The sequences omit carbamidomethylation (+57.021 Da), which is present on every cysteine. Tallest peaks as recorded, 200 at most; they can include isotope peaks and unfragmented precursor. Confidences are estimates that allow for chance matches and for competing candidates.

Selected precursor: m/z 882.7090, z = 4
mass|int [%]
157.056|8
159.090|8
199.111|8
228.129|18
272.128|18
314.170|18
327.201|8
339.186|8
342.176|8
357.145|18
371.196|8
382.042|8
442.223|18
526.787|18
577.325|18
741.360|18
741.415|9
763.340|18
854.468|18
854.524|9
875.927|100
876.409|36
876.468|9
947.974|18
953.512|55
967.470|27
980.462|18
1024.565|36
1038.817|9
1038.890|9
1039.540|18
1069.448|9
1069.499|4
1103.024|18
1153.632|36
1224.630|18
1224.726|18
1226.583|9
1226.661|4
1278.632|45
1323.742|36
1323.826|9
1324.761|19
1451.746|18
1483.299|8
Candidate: LRDIENLVAEAVQVNIPFNNPITGFCAFTHK
Assignment confidence: 0.45
Runners-up: LRDLENLVAEAVQVNIPFNNPITGFCAFTHK (0.10); another sequence or form (0.45)
Mass alone cannot separate the I and L versions.
Peak labels for the first candidate: 342.176 internal QVN, 371.196 b6^2+, 577.325 b10^2+, 854.468 b7, 875.927 y15^2+, 980.462 y17-H2O^2+, 1024.565 b9, 1153.632 b10, 1278.632 y11, 1323.742 b12

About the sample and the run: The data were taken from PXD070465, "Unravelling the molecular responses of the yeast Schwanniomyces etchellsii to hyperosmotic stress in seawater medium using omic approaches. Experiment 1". Sample conditions: organism: Schwanniomyces etchellsii; strain: CECT 11406; material: yeast cells. The sample was digested using trypsin. Which instrument? TripleTOF 6600+.